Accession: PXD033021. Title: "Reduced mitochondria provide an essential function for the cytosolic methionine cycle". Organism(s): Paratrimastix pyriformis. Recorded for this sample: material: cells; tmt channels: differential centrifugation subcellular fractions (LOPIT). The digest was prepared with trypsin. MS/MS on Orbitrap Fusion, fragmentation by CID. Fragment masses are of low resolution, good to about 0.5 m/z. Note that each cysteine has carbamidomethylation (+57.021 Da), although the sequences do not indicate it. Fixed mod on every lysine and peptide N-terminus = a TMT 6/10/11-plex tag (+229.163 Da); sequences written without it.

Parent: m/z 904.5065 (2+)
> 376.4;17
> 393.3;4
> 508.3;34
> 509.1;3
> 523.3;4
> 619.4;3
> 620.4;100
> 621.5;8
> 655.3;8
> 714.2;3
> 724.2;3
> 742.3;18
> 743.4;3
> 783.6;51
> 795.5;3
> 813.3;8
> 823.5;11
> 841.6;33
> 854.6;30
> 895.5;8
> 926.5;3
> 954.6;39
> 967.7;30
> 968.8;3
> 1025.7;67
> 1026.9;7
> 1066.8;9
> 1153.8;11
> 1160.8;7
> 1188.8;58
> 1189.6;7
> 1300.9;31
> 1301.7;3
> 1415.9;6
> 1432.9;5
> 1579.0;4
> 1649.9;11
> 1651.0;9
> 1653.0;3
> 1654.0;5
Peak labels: {"y1": 376.4, "b1": 393.3, "b2": 508.3, "b2 iso1": 509.1, "y2": 523.3, "y3": 620.4, "y3 iso1": 621.5, "b3": 655.3, "b4": 742.3, "b4 iso1": 743.4, "y4": 783.6, "b5-H2O": 823.5, "b5": 841.6, "y5": 854.6, "a6": 926.5, "b6": 954.6, "y6": 967.7, "y6 iso1": 968.8, "b7": 1025.7, "y7": 1066.8, "y8": 1153.8, "a8": 1160.8, "b8": 1188.8, "b8 iso1": 1189.6, "y9": 1300.9, "y9 iso1": 1301.7, "y10": 1415.9, "b10": 1432.9}
ID: YDFSVLAYPFK
Conf.: firm
Other contenders: -
Mass error: +1.2 ppm
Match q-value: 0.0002
Protein match: DUF214 family protein (PAPYR_256, A0ABQ8UV89)
Protein positions: 134-144
Organism: Paratrimastix pyriformis
Stretches of unproven order: none